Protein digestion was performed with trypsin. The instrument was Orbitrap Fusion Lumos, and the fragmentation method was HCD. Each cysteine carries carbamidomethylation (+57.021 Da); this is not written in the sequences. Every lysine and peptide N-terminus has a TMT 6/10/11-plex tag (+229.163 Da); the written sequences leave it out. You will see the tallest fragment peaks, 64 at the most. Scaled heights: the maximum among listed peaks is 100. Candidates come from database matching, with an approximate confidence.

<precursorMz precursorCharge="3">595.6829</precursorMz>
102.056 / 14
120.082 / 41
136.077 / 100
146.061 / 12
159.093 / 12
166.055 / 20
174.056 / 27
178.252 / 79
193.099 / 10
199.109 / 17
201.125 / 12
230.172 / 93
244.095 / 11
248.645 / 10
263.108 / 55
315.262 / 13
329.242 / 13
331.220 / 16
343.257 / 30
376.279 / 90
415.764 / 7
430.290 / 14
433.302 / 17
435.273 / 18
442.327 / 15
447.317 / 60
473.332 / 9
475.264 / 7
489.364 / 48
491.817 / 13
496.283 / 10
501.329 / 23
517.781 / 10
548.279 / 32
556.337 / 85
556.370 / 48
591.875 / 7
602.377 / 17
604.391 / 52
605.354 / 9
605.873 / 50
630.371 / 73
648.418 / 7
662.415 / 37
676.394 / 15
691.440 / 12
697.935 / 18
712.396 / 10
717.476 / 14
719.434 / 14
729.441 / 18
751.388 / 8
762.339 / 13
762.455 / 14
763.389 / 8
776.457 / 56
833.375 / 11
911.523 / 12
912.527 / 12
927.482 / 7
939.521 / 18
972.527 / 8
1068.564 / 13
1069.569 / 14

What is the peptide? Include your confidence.
1. LVNYGYEIDLK	high

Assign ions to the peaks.
- E immonium, 102.056
- Y immonium, 136.077
- cleaved tag, 230.172
- a1, 315.262
- b1, 343.257
- y1, 376.279
- b2, 442.327
- y2, 489.364
- b3, 556.370
- y3, 604.391
- a4, 691.440
- y4, 717.476
- b4, 719.434
- b5, 776.457
- a6, 911.523
- a6 13C, 912.527
- b6, 939.521
- b7, 1068.564
- b7 13C, 1069.569

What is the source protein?
Transcriptional regulator, Crp/Fnr family (Dhaf_2618, B8FVD5), residues 163 to 173.